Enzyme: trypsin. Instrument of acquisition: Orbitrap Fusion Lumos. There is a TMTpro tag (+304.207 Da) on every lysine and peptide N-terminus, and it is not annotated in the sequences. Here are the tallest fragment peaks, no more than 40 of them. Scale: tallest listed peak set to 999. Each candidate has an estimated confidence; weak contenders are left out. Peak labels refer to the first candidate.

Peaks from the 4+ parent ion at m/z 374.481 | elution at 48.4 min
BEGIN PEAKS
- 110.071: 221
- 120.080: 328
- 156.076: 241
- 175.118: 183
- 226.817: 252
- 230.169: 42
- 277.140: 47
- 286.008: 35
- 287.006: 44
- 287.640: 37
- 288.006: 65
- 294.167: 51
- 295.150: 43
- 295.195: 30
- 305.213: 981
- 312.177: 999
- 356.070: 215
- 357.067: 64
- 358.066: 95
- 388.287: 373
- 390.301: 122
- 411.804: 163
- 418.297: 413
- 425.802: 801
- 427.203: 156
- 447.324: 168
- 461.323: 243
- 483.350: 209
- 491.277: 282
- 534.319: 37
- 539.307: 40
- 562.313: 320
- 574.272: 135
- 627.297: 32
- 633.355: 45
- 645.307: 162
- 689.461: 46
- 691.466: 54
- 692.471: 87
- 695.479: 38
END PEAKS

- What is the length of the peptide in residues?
  Length: 7 residues.

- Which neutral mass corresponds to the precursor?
  Computed: 1493.895 Da. Method: (m/z − 1.00728) × 4.

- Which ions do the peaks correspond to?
  312.18 (y(2)), 305.21 (whole tag), 425.80 (b(2) 2+), 418.30 (b(1)), 120.08 (immonium F), 461.32 (b(3) 2+), 110.07 (immonium H), 175.12 (y(1)), 645.31 (y(5)), 427.20 (y(3)), 574.27 (y(4)), 390.30 (a(1)), 294.17 (y(2)-H2O), 295.15 (y(2)-NH3), 539.31 (y(6) 2+), 287.64 (y(4) 2+), 627.30 (y(5)-H2O)

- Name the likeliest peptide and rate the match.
  LKAFDHR (confidence 99%)

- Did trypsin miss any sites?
  Number missed: 1, directly after K2.

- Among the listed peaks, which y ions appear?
  y1, y2, y3, y4, y5 and y6.

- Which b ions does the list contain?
  b1, b2 and b3.